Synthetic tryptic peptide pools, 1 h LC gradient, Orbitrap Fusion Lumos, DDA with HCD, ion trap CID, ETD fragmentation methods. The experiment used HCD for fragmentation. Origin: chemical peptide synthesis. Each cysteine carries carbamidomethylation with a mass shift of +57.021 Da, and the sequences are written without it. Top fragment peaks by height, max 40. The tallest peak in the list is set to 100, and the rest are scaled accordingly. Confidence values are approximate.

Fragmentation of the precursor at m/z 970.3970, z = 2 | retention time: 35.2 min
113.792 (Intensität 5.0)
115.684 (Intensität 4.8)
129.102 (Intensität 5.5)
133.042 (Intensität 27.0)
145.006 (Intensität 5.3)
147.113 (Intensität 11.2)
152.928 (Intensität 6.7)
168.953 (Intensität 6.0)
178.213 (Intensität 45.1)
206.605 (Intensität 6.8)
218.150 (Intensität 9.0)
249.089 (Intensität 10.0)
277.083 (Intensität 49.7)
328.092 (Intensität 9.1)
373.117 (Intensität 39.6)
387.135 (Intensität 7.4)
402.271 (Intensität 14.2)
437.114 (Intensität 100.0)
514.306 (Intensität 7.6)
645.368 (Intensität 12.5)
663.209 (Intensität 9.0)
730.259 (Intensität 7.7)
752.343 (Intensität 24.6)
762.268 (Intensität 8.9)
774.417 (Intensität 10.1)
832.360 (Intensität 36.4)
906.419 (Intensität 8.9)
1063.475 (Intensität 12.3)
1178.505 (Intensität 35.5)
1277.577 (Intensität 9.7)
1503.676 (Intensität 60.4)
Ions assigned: y1-H2O at 129.102, immonium C(cam) at 133.042, y1 at 147.113, y2 at 218.150, a2 at 249.089, b2 at 277.083, b3-CH4SO at 373.117, int ECP at 387.135, y4 at 402.271, b3 at 437.114, y6 at 645.368, b5 at 663.209, int PEVDCE at 730.259, y13(2+) at 752.343, b6 at 762.268, y7 at 774.417, y14(2+) at 832.360, y9 at 1063.475, y10 at 1178.505, y11 at 1277.577, y13 at 1503.676
Peptide: M[Oxidation]ECPEVDCEEGWALAK [confident]
Elemental formula: C80H122N20O30S3
Calculated mass: 1938.7798 Da
Error: -0.2 ppm
Observed mass: 1938.779 Da
Stretches of unproven order: M1-E2, P4-E5, C8-E9, G11-W12, A13-L14